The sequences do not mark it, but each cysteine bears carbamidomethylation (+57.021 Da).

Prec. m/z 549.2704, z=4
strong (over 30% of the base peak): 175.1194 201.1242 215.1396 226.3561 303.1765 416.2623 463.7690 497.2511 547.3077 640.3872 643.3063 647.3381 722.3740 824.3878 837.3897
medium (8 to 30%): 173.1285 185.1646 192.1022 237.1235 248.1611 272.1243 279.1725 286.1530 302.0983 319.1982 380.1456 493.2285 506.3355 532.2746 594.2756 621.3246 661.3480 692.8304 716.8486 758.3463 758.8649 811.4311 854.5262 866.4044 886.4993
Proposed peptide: YTGPMKPIHMEFTNMLQR
Conf.: high
Lower-ranked matches: nothing close
Modified residues: none | Calculated mass: 2193.0533 Da | Mass error: -0.4 ppm | Backbone bonds with an ion: 8 of 17 | Protein match: Extracellular sulfatase Sulf-2 (SULF2, Q8IWU5) | Location: 264-281 | Taxon: Homo sapiens | Precursor neutral mass: 2193.052 Da | Order not shown by the fragments: Y1-K6, P7-E11
Explained peaks: 175.1194 = y1; 237.1235 = a2; 286.1530 = y2-NH3; 303.1765 = y2; 416.2623 = y3; 547.3077 = y4; 643.3063 = b11 2+; 661.3480 = y5; 716.8486 = b12 2+; 758.3463 = b7-NH3; 758.8649 = y12 2+; 824.3878 = b14 2+

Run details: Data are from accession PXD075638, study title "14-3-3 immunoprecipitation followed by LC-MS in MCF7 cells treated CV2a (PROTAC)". organism=Homo sapiens. Recorded for this sample: strain: MCF7; material: cells; extract: pan-14-3-3 immunoprecipitation. The enzyme used for digestion was trypsin. The fragmentation method was HCD, and the measurements were made on Orbitrap Exploris 480.